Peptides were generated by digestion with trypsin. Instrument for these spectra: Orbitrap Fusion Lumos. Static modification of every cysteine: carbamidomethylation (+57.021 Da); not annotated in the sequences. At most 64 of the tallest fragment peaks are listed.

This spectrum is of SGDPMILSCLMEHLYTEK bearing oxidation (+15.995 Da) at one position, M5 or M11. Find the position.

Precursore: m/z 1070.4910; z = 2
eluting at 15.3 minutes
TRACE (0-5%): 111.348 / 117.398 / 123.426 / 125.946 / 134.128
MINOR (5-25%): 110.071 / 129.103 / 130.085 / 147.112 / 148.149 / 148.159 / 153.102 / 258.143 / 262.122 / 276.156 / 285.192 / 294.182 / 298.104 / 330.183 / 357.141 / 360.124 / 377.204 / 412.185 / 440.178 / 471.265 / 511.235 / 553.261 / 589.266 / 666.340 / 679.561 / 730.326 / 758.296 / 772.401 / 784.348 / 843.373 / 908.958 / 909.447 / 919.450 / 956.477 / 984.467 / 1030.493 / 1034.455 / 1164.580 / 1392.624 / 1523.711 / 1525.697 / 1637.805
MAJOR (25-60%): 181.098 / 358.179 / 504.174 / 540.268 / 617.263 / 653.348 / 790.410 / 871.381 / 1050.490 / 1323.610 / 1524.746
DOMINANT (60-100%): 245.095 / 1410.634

The residue carrying it is M5: SGDPM[Oxidation]ILSCLMEHLYTEK. Ion evidence (b5 at 504.174, b6 at 617.263 and y11 at 1410.634) fits M5, not M11.

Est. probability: 0.98
Fragment ions:
110.071	Imm-H
129.103	y1-H2O
130.085	y1-NH3
147.112	y1
245.095	internal PM[Oxidation]
258.143	y2-H2O
276.156	y2
357.141	b4
358.179	internal PM[Oxidation]I
360.124	internal DPM[Oxidation]
377.204	y3
440.178	b5-CH4SO
471.265	internal PM[Oxidation]IL
504.174	b5
511.235	internal LMEH
540.268	y4
553.261	b6-CH4SO
589.266	a6
617.263	b6
653.348	y5
772.401	y6-H2O
790.410	y6
919.450	y7
1050.490	y8
1323.610	y10
1392.624	y11-H2O
1410.634	y11
1523.711	y12